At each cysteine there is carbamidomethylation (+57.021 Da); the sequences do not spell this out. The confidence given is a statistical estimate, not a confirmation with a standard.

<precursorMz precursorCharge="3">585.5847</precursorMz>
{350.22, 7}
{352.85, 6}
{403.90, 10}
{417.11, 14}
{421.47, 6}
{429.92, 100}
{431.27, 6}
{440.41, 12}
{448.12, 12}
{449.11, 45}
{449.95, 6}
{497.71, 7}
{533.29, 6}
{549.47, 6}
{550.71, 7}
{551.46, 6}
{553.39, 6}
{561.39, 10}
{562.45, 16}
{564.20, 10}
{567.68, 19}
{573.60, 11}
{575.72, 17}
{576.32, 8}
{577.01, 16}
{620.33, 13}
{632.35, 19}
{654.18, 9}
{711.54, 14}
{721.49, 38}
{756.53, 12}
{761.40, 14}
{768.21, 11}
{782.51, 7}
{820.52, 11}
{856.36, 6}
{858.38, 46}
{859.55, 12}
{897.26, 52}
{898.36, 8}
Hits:
1) DKCM[Oxidation]GCEPEAIDVSK (near certain, 99%)
Molecular formula: C69H115N19O28S3 | Matched intensity: 61% | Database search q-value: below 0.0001 | Neutral mass: 1753.732 Da
Peak identities:
- 448.12: y(4)
- 561.39: y(5)
- 632.35: y(6)
- 858.38: y(8)
- 429.92: y(8)++
- 756.53: y(13)++
- 820.52: y(14)++
- 768.21: b(6)
- 897.26: b(7)
- 449.11: b(7)++
- 497.71: b(8)++
- 562.45: b(9)++
- 654.18: b(11)++
- 431.27: y(4)-NH3
- 761.40: y(7) or b(13)++
- 859.55: y(8) iso1
- 898.36: b(7) iso1

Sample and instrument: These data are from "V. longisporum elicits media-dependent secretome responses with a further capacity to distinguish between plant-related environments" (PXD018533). Material from Verticillium longisporum was analysed. The sample: strain: Vl43; material: culture supernatant (exoproteome); medium: simulated xylem medium; time: 4 days in test medium after 4 days pre-culture. Proteins were digested with trypsin. For these measurements the instrument was LTQ Orbitrap Velos and fragmentation was done by CID. Fragment m/z values are accurate only to about 0.5.